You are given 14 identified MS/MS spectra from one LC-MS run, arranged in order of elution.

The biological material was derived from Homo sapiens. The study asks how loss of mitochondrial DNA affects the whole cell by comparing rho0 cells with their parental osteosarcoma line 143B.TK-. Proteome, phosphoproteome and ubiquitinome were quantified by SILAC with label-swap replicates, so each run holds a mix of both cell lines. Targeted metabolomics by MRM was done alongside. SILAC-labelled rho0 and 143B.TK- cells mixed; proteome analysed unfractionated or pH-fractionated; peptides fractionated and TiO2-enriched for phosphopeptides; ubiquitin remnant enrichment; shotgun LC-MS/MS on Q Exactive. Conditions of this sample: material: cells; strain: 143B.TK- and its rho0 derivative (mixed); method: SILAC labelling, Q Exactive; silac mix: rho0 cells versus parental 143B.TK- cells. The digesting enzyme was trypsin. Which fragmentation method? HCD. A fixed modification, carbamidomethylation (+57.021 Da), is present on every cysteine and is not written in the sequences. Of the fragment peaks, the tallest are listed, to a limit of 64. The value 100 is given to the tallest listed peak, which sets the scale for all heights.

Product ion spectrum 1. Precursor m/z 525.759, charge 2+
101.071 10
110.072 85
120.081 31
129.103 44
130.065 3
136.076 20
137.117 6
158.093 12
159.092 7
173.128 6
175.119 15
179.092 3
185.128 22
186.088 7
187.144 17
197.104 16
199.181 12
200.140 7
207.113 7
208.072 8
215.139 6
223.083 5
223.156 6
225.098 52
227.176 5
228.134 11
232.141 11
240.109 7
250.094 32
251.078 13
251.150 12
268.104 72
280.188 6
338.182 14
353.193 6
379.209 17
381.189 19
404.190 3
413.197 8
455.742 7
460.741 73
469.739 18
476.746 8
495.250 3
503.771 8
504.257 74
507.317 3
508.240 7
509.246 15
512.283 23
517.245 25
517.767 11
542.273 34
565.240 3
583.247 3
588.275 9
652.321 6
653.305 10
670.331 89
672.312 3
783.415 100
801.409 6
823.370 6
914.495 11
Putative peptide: (carb)-SHLQYFGR, probability 99%
Fragment matches: 175.119 y1; 232.141 y2; 379.209 y3; 542.273 y4; 670.331 y5; 783.415 y6; 460.741 y7++; 268.104 b2; 381.189 b3; 509.246 b4; 672.312 b5; 158.093 y1-NH3; 653.305 y5-NH3; 250.094 b2-H2O; 240.109 a2; 353.193 a3; 517.245 prec-NH3++; 223.156 HL-CO internal; 251.150 HL internal; 101.071 Q immonium; 110.072 H immonium; 120.081 F immonium; 136.076 Y immonium

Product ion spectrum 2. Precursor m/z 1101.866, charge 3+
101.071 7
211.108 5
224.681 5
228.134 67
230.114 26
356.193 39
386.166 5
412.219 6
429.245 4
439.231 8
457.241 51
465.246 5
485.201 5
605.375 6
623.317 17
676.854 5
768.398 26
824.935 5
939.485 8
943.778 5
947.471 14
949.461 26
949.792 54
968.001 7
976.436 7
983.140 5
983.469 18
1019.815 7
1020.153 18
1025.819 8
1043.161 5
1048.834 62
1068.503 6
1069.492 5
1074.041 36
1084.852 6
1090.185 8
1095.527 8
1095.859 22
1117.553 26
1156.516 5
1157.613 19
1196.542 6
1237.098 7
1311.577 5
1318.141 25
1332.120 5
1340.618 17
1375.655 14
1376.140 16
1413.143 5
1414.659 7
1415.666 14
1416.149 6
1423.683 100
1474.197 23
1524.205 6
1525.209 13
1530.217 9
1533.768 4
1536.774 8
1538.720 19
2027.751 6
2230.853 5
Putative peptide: VQQTPDGSQQSPDGTQLPSGHPLPATSQGTASK at M+1, probability 85%
Fragment matches: 947.471 y10; 1157.613 y12; 768.398 y16++; 824.935 y17++; 939.485 y19++; 968.001 y20++; 1074.041 y22++; 1117.553 y23++; 1423.683 y29++; 1474.197 y30++; 983.140 y30+++; 1025.819 y31+++; 228.134 b2; 356.193 b3; 457.241 b4; 1069.492 b10; 1156.516 b11; 1237.098 y25-NH3++; 1414.659 y29-H2O++; 211.108 b2-NH3; 439.231 b4-H2O; 429.245 a4; 1095.527 prec-H2O+++; 1095.859 prec-NH3+++; 230.114 QT internal; 485.201 PDGSQ internal; 101.071 Q immonium; 983.469 y30+++ isotope

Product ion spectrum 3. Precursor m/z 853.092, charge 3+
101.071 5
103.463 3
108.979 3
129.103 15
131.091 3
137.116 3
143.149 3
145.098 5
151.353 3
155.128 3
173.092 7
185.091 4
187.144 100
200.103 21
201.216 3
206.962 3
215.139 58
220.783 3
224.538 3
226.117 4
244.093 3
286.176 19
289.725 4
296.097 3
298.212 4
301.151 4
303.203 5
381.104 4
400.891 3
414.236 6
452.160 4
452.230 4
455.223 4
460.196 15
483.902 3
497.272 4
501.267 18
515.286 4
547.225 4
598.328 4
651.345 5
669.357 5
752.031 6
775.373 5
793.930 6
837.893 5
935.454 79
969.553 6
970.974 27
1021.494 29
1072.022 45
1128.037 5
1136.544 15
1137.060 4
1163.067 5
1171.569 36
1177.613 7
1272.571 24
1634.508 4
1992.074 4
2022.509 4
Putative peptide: TIAQTTAPVSWKPQDSSEQPQEK at M+1, probability 90%
Fragment matches: 501.267 y4; 1272.571 y11; 935.454 y16++; 970.974 y17++; 1021.494 y18++; 1072.022 y19++; 1171.569 y21++; 215.139 b2; 286.176 b3; 414.236 b4; 515.286 b5; 129.103 y1-H2O; 497.272 b5-H2O; 669.357 b7-H2O; 187.144 a2; 145.098 TA-CO internal; 173.092 TA internal; 200.103 AQ internal; 226.117 PQ internal; 244.093 QD internal; 301.151 AQT internal; 101.071 Q immonium

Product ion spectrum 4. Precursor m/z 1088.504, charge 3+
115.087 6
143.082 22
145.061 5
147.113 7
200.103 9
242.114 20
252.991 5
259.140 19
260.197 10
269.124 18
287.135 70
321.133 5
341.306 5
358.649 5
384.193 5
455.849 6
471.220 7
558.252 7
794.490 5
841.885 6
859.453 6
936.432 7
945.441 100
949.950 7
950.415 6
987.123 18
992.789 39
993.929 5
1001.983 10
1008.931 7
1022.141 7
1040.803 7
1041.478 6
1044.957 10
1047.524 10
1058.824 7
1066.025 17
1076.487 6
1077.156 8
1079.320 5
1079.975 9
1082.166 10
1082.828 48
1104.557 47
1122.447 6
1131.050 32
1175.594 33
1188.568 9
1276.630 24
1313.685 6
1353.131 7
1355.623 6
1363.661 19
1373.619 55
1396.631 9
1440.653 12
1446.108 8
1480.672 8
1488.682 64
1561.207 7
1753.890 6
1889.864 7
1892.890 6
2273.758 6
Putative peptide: AAGSPSSSDQDEKLPGQDESTAGTSEQNDILK at M+1, probability 90%
Fragment matches: 147.113 y1; 260.197 y2; 859.453 y7; 1047.524 y9; 1104.557 y10; 1175.594 y11; 1276.630 y12; 1363.661 y13; 1889.864 y18; 945.441 y18++; 1001.983 y19++; 1066.025 y20++; 1353.131 y25++; 1396.631 y26++; 1488.682 y28++; 1040.803 y30+++; 143.082 b2; 200.103 b3; 287.135 b4; 384.193 b5; 471.220 b6; 558.252 b7; 1373.619 b14; 950.415 b19++; 993.929 b20++; 1079.975 b22++; 936.432 y18-H2O++; 269.124 b4-H2O; 1355.623 b14-H2O; 115.087 a2; 259.140 a4; 1082.166 prec-H2O+++; 145.061 GS internal; 242.114 GSP internal

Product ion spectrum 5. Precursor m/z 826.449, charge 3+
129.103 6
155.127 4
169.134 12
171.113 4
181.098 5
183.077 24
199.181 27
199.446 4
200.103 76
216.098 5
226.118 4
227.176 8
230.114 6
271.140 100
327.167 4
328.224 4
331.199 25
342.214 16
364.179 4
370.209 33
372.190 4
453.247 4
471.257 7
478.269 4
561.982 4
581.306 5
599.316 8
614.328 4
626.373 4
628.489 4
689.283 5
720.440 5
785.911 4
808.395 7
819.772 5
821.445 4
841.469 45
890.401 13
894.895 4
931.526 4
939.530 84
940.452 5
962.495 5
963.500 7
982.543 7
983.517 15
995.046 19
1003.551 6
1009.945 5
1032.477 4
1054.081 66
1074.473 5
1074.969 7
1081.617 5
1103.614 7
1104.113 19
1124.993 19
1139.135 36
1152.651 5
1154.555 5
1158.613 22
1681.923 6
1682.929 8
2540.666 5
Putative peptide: AQAVTQPVPLANKPVPAQSTFPSK at M+1, probability 90%
Fragment matches: 331.199 y3; 478.269 y4; 962.495 y9; 1158.613 y11; 1681.923 y16; 841.469 y16++; 939.530 y18++; 1003.551 y19++; 1054.081 y20++; 1103.614 y21++; 1139.135 y22++; 200.103 b2; 271.140 b3; 370.209 b4; 471.257 b5; 599.316 b6; 129.103 y1-H2O; 995.046 y19-NH3++; 183.077 b2-NH3; 453.247 b5-H2O; 581.306 b6-H2O; 342.214 a4; 171.113 AV internal; 216.098 QS internal; 226.118 QP internal; 230.114 TQ internal; 327.167 TQP internal; 963.500 y9 isotope; 1104.113 y21++ isotope; 1682.929 y16 isotope

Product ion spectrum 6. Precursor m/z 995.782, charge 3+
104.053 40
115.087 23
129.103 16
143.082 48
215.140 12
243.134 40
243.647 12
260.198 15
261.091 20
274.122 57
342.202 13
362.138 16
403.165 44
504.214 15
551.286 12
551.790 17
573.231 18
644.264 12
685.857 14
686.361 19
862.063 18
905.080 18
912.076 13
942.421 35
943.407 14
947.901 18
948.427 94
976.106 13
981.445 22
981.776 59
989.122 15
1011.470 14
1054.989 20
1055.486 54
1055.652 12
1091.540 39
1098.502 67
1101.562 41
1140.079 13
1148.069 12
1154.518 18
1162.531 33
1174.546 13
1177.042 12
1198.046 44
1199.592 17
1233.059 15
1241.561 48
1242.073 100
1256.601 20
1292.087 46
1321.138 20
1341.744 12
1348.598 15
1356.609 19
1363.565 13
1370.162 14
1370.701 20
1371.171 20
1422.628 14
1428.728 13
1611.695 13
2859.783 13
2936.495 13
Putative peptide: (carb)-VMETSAQSSGDHQEQHVSVQEMQELK, probability 90%
Fragment matches: 260.198 y2; 1091.540 y9; 1011.470 y17++; 1054.989 y18++; 1098.502 y19++; 1162.531 y20++; 1198.046 y21++; 1241.561 y22++; 1292.087 y23++; 1356.609 y24++; 948.427 y25+++; 143.082 b1; 274.122 b2; 403.165 b3; 504.214 b4; 947.901 b17++; 1363.565 b24++; 129.103 y1-H2O; 1233.059 y22-NH3++; 573.231 b5-H2O; 644.264 b6-H2O; 115.087 a1; 362.138 MET internal; 104.053 M immonium; 1242.073 y22++ isotope

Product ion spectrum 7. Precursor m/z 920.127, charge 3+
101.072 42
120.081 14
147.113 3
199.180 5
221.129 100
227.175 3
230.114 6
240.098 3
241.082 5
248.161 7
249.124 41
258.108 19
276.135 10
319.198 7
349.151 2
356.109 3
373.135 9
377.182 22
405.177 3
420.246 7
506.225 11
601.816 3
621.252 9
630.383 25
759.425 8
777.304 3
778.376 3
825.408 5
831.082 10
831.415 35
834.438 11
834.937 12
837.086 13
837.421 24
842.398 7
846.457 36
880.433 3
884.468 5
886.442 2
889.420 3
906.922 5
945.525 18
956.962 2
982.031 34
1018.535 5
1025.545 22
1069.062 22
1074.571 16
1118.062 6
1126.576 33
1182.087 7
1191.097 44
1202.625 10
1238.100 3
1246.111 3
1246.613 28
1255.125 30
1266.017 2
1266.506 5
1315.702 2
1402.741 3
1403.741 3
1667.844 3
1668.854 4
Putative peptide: TFQEDSSPVVHQSLQEVSEPLTATK at M+1, probability 90%
Fragment matches: 147.113 y1; 248.161 y2; 319.198 y3; 420.246 y4; 630.383 y6; 759.425 y7; 846.457 y8; 945.525 y9; 1074.571 y10; 1202.625 y11; 601.816 y11++; 1315.702 y12; 1402.741 y13; 834.438 y15++; 982.031 y18++; 1025.545 y19++; 1069.062 y20++; 1126.576 y21++; 1191.097 y22++; 1255.125 y23++; 837.086 y23+++; 249.124 b2; 377.182 b3; 506.225 b4; 621.252 b5; 778.376 b14++; 842.398 b15++; 906.922 b16++; 1118.062 y21-NH3++; 1182.087 y22-H2O++; 1246.111 y23-H2O++; 777.304 b7-H2O; 1246.613 b23-H2O++; 221.129 a2; 230.114 QE-CO internal; 240.098 QE-H2O internal; 258.108 QE internal; 276.135 FQ internal; 373.135 QED internal; 405.177 FQE internal; 101.072 Q immonium; 120.081 F immonium; 834.937 y15++ isotope; 837.421 y23+++ isotope; 1403.741 y13 isotope

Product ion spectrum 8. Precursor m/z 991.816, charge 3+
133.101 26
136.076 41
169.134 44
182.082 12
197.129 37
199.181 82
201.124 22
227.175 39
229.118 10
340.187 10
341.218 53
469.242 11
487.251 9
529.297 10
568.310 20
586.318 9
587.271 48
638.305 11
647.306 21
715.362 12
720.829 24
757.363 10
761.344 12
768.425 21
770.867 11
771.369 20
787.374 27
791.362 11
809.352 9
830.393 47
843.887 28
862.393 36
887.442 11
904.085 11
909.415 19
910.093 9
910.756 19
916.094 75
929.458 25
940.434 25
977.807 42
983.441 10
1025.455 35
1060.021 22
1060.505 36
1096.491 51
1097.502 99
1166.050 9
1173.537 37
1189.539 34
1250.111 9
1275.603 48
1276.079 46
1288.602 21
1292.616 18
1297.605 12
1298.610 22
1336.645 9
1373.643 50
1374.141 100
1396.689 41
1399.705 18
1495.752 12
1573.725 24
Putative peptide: ILPVYEQGSHFQPSTVEMVDGETSPPK at M+1, probability 90%
Fragment matches: 341.218 y3; 529.297 y5; 715.362 y7; 830.393 y8; 929.458 y9; 1060.505 y10; 1189.539 y11; 1288.602 y12; 1573.725 y15; 787.374 y15++; 1373.643 y25++; 916.094 y25+++; 227.175 b2; 1399.705 b12; 199.181 a2; 136.076 Y immonium; 1374.141 y25++ isotope

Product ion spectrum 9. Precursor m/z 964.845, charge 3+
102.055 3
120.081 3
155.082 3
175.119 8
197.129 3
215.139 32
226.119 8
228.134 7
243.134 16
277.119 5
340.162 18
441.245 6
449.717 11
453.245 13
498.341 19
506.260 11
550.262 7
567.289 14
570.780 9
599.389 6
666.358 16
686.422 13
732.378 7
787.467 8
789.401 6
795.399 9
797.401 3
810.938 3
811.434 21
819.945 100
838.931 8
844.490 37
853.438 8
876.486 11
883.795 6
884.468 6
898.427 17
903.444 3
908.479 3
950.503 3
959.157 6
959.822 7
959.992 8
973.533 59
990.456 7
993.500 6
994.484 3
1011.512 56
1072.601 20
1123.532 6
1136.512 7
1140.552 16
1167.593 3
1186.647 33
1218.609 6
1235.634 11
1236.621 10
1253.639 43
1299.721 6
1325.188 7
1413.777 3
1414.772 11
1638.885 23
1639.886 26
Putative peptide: EIPTNKQEAEIPGANLNVEGTSTPLLR at M+1, probability 90%
Fragment matches: 175.119 y1; 498.341 y4; 599.389 y5; 686.422 y6; 787.467 y7; 844.490 y8; 973.533 y9; 1072.601 y10; 1186.647 y11; 1299.721 y12; 1413.777 y13; 1638.885 y16; 819.945 y16++; 876.486 y17++; 1325.188 y25++; 883.795 y25+++; 243.134 b2; 811.434 b7; 1011.512 b9; 506.260 b9++; 1140.552 b10; 570.780 b10++; 1253.639 b11; 853.438 b16++; 959.992 b18++; 810.938 y16-H2O++; 993.500 b9-H2O; 994.484 b9-NH3; 1123.532 b10-NH3; 1235.634 b11-H2O; 1236.621 b11-NH3; 102.055 a1; 215.139 a2; 155.082 PG internal; 226.119 PGA internal; 228.134 NL internal; 340.162 PGAN internal; 441.245 PTNK internal; 453.245 PGANL internal; 567.289 PGANLN internal; 1414.772 y13 isotope; 1639.886 y16 isotope

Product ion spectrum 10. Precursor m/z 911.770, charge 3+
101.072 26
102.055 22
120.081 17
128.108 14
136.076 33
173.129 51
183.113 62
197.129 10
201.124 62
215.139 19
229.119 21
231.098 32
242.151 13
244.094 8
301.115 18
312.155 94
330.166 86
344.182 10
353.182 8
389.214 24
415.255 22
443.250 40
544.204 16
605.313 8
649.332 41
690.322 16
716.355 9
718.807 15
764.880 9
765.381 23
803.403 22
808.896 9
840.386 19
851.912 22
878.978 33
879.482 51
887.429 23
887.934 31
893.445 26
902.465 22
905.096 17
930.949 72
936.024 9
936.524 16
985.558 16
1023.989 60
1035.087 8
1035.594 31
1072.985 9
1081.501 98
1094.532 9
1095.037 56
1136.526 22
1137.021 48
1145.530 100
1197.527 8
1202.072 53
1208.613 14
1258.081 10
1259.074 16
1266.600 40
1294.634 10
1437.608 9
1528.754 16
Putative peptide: VTEIQDWSASSPHSAAYVLWDNGAK at M+1, probability 90%
Fragment matches: 389.214 y4; 690.322 y6; 803.403 y7; 902.465 y8; 1294.634 y12; 716.355 y13++; 1528.754 y14; 764.880 y14++; 851.912 y16++; 887.429 y17++; 930.949 y18++; 1023.989 y19++; 1081.501 y20++; 1145.530 y21++; 1202.072 y22++; 1266.600 y23++; 201.124 b2; 330.166 b3; 443.250 b4; 1258.081 b23++; 1072.985 y20-NH3++; 1136.526 y21-H2O++; 1137.021 y21-NH3++; 183.113 b2-H2O; 312.155 b3-H2O; 173.129 a2; 415.255 a4; 231.098 TE internal; 242.151 IQ internal; 244.094 QD internal; 344.182 TEI internal; 101.072 Q immonium; 102.055 E immonium; 136.076 Y immonium; 765.381 y14++ isotope; 887.934 y17++ isotope

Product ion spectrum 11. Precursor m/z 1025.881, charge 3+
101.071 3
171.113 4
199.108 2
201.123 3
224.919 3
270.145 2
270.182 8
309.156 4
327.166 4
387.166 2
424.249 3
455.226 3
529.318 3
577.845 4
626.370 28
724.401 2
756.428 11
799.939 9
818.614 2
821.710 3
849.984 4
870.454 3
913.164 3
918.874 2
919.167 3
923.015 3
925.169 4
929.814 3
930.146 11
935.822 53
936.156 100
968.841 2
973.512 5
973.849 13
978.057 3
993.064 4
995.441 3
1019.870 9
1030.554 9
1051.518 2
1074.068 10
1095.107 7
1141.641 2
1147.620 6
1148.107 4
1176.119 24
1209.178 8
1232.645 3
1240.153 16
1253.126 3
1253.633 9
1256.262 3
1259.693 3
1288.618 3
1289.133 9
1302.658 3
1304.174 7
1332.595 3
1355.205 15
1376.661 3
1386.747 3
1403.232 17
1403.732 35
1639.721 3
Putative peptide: VGLPTQQGFSSQFVSPYPPPLPQRPPPR at M+1, probability 90%
Fragment matches: 424.249 y7++; 529.318 y9++; 577.845 y10++; 626.370 y11++; 756.428 y13++; 799.939 y14++; 923.015 y16++; 1030.554 y18++; 1074.068 y19++; 1147.620 y20++; 1176.119 y21++; 1240.153 y22++; 1304.174 y23++; 1403.232 y25++; 935.822 y25+++; 973.512 y26+++; 270.182 b3; 724.401 b7; 1019.870 prec-NH3+++; 309.156 PTQ-H2O internal; 327.166 PTQ internal; 455.226 PTQQ internal; 101.071 Q immonium; 936.156 y25+++ isotope; 973.849 y26+++ isotope; 1403.732 y25++ isotope

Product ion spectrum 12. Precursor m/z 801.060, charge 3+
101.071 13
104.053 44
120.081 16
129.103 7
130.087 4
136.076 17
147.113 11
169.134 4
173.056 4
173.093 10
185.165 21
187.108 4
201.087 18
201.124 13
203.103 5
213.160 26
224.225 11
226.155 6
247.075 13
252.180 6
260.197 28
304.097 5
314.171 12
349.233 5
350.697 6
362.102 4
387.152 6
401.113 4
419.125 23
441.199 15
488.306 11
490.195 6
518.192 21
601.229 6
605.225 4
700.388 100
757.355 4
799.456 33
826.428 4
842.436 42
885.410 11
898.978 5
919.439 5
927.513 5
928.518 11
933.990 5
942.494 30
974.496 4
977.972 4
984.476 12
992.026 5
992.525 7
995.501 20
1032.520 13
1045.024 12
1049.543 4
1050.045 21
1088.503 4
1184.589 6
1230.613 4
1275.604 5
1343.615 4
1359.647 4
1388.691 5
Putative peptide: GDMDVSLPKVEGDMQVPDLDIK, probability 99%
Fragment matches: 147.113 y1; 260.197 y2; 488.306 y4; 700.388 y6; 350.697 y6++; 799.456 y7; 927.513 y8; 1230.613 y11; 1359.647 y12; 842.436 y15++; 898.978 y16++; 942.494 y17++; 992.026 y18++; 1049.543 y19++; 173.056 b2; 304.097 b3; 419.125 b4; 518.192 b5; 605.225 b6; 1343.615 b13; 129.103 y1-H2O; 130.087 y1-NH3; 401.113 b4-H2O; 490.195 a5; 187.108 VS internal; 201.124 SL internal; 226.155 PK internal; 247.075 DM internal; 362.102 DMD internal; 441.199 PDLD internal; 101.071 Q immonium; 104.053 M immonium; 992.525 y18++ isotope

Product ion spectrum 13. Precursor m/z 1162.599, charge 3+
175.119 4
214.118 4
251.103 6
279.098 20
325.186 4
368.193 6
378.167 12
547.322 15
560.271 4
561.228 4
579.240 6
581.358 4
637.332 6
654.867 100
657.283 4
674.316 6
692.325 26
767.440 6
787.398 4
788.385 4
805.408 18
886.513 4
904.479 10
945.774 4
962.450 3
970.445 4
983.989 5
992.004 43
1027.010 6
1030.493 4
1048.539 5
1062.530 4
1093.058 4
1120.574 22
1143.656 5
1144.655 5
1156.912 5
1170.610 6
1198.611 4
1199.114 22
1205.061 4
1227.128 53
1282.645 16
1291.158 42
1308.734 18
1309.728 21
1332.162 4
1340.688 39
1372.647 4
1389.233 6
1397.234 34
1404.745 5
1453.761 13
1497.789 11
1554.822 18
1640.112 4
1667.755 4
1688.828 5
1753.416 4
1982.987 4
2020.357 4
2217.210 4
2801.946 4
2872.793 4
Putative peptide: DYVNSLLVQGGVGSLPGTSNSMPPLDVENIQKR at M+1, probability 90%
Fragment matches: 175.119 y1; 886.513 y7; 1308.734 y11; 654.867 y11++; 1982.987 y18; 992.004 y18++; 1048.539 y19++; 1120.574 y21++; 1198.611 y23++; 1227.128 y24++; 1291.158 y25++; 1340.688 y26++; 1397.234 y27++; 1453.761 y28++; 279.098 b2; 378.167 b3; 579.240 b5; 692.325 b6; 805.408 b7; 904.479 b8; 1282.645 y25-NH3++; 561.228 b5-H2O; 674.316 b6-H2O; 787.398 b7-H2O; 788.385 b7-NH3; 251.103 a2; 214.118 VN internal; 1199.114 y23++ isotope; 1309.728 y11 isotope

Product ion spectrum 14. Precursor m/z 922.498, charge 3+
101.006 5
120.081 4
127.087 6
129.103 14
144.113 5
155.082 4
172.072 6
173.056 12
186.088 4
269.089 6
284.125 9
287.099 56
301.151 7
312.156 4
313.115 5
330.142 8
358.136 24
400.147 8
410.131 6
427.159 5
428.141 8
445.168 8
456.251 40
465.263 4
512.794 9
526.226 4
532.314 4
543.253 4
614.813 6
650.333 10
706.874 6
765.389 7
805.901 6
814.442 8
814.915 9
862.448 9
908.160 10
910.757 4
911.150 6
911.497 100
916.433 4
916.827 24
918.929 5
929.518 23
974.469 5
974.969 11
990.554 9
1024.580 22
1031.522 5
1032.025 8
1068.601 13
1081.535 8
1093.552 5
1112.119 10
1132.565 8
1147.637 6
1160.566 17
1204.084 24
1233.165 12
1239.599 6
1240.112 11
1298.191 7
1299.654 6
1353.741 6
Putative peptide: (carb)-KEGNASGVSLLEALDTILPPTRPTDK, probability 90%
Fragment matches: 814.442 y7; 911.497 y8; 456.251 y8++; 1024.580 y9; 512.794 y9++; 1353.741 y12; 990.554 y18++; 1068.601 y20++; 1112.119 y21++; 1147.637 y22++; 1233.165 y24++; 301.151 b2; 543.253 b5; 614.813 b12++; 1299.654 b13; 650.333 b13++; 706.874 b14++; 814.915 b16++; 129.103 y1-H2O; 284.125 b2-NH3; 526.226 b5-NH3; 805.901 b16-H2O++; 862.448 b17-H2O++; 144.113 a1; 916.827 prec-NH3+++; 172.072 GN internal; 186.088 NA internal; 330.142 GNAS internal